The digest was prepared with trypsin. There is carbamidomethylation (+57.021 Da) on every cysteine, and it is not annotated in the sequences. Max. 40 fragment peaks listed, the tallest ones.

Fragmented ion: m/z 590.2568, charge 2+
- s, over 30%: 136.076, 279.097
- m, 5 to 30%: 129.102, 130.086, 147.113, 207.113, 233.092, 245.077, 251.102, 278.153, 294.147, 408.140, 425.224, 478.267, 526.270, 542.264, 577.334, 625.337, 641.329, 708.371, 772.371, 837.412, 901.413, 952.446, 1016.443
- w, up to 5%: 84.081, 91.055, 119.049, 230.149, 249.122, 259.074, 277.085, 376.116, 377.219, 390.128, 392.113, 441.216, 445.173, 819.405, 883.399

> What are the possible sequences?
YDEMVTFM[+15.9949]K
Conf.: fairly confident
Other contenders: YDEM[+15.9949]VTFMK, doubtful
Positional isomers that this scan does not fully resolve.

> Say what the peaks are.
imm(K-NH3)	84.081
y1-H2O	129.102
y1-NH3	130.086
imm(Y)	136.076
y1	147.113
y2-CH4SO	230.149
int(DE)	245.077
int(TF)	249.122
a2	251.102
b2	279.097
y2	294.147
int(DEM)	376.116
y3-CH4SO	377.219
b3-H2O	390.128
b3	408.140
y3	441.216
y4-CH4SO	478.267
y4	542.264
y5-CH4SO	577.334
y5	641.329
y6-CH4SO	708.371
y6	772.371
y7-CH4SO	837.412
y7-H2O	883.399
y7	901.413
y8-CH4SO	952.446
y8	1016.443

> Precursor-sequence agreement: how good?
The theoretical m/z is 590.2567, which gives an error of +0.2 ppm.

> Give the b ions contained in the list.
b2 and b3.

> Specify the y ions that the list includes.
y1, y2, y3, y4, y5, y6, y7 and y8.